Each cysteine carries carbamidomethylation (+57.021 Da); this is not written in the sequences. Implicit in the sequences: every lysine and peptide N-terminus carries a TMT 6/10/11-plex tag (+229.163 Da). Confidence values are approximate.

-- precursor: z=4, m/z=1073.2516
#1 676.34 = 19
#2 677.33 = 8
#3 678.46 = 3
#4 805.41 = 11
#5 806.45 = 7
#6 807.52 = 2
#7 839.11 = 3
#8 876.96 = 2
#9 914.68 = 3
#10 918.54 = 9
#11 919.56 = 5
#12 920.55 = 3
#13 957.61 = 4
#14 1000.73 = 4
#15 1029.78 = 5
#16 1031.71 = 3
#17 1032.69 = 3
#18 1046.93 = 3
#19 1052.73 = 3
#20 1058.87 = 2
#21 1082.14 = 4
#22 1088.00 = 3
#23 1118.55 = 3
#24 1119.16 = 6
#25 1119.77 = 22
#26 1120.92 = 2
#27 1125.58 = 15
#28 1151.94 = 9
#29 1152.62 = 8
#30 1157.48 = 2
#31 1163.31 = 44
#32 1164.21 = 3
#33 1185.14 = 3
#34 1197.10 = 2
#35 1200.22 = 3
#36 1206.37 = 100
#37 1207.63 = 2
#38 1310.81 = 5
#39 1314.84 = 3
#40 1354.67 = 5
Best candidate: TQQFFDEAELHHQQM(ox)ADPDLLEESSSLLEPSEMGR (prob. 90%)
Modifications: oxidation on M15 | Monoisotopic mass: 4288.9732 Da | Precursor mass error: +1.0 ppm | Share of listed intensity explained: 30% | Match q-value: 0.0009 | Source protein: Isoform 3 of V-type proton ATPase 116 kDa subunit a 1 (ATP6V0A1, Q93050-3) | Taxon: Homo sapiens | Residues the ladder does not order: T1-E7, A8-M15, A16-D17, D19-S25, P30-R35
Peak annotations: 676.34: y6, 677.33: y6 M+1, 805.41: y7, 806.45: y7 M+1, 918.54: y8, 919.56: y8 M+1, 1031.71: y9, 1088.00: y20++, 1118.55: y10, 1125.58: b7, 1151.94: b17++, 1152.62: y21-H2O++, 1200.22: b18++

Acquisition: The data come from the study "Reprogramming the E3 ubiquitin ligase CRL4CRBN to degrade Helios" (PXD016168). Organism: Homo sapiens. Sample conditions: run type: fraction series; strain: Jurkat; material: cells; health: T-cell acute lymphoblastic leukemia cell line; time: 4 hours; tmt channels: vehicle (DMSO) x3, ALV1 1 µM, ALV2 1 µM; fraction: 13. Proteins were digested with trypsin. Recorded with CID fragmentation (instrument: Orbitrap Fusion Lumos). MS2 resolution: low (0.5 m/z tolerance).